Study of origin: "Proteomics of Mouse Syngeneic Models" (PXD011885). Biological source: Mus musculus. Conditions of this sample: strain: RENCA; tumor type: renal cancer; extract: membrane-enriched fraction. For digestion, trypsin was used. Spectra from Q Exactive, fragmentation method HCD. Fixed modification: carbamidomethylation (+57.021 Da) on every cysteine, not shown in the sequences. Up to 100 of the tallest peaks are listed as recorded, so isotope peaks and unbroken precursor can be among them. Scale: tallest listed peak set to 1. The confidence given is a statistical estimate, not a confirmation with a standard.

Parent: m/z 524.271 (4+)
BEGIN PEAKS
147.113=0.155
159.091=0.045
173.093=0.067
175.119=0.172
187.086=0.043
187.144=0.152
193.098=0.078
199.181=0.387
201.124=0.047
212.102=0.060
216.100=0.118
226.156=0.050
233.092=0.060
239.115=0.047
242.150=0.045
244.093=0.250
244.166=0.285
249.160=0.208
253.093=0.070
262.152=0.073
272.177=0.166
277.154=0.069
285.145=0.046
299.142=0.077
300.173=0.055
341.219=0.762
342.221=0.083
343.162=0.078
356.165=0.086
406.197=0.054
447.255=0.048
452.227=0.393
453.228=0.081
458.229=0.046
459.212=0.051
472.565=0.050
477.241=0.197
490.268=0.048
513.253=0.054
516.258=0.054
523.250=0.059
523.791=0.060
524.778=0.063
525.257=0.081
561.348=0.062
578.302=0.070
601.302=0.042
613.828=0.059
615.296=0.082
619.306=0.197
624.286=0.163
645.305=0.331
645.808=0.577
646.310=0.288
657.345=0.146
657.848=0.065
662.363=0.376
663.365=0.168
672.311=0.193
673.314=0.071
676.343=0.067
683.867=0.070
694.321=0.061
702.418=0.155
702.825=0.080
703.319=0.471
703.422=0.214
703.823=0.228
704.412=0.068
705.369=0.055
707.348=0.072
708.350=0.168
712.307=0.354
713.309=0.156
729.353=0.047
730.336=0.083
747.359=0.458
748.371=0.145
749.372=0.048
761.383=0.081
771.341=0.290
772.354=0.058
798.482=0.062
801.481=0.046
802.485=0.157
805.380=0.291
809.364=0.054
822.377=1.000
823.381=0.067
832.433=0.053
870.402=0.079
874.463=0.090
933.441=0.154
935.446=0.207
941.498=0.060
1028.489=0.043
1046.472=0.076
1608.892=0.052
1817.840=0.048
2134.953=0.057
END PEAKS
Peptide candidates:
1) QTFTHNPLLQHDPSHPPK (probable)
Modifications: none
Chemical formula: C94H140N28O27
Share of listed intensity explained: 22%
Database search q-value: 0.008
Protein's organism: Mus musculus
Observed mass: 2093.055 Da
Order not fixed by the main ion series: Q1-H5, N6-L8, L9-D12, P13-H15
Fragment ions: 147.113 y1, 212.102 b2-H2O, 226.156 y2-H2O, 244.166 y2, 299.142 b5-H2O²⁺, 341.219 y3, 342.221 y3 isotope, 356.165 b6-H2O²⁺, 516.258 int PSHPP, 578.302 y10²⁺, 615.296 b5, 662.363 y6, 663.365 y6 isotope, 708.350 b12-NH3²⁺, 712.307 b6-NH3, 713.309 b6-NH3 isotope, 809.364 b7-NH3
Likely interfering peptide: NEVAALTAAGK, 2+, precursor 522.79. Ions: 244.093 b2, 343.162 b3, 447.255 y5, 702.418 y8, 801.481 y9